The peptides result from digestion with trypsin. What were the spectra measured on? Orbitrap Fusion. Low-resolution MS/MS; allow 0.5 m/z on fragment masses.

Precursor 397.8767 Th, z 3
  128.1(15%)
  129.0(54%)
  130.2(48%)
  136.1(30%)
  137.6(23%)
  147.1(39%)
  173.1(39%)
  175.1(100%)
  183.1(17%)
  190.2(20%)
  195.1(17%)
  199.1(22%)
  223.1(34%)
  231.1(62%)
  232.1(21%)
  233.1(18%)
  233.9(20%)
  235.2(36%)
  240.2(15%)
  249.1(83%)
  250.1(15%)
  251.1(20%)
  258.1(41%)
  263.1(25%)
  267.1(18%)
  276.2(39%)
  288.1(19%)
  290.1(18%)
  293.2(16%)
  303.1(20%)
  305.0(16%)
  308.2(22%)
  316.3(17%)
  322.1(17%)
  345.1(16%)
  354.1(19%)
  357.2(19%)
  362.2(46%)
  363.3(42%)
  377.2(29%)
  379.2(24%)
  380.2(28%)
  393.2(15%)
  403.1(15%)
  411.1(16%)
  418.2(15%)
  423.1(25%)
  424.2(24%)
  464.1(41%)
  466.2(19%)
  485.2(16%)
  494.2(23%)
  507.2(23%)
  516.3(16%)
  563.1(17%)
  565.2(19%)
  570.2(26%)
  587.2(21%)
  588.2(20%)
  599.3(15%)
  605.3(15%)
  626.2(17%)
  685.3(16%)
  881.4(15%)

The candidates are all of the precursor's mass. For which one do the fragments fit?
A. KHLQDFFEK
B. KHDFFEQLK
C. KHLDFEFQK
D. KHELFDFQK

A, KHLQDFFEK.

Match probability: 99%
Assignments:
b(2)-NH3+ 249.1
y(1)-H2O+ 129.0
b(3)-NH3+ 362.2
y(7)++ 464.1
y(2)-H2O+ 258.1
y(2)+ 276.2
y(1)+ 147.1
y(4)+ 570.2
y(3)+ 423.1
b(3)+ 379.2
b(4)+ 507.2
b(3)++ 190.2
y(5)+ 685.3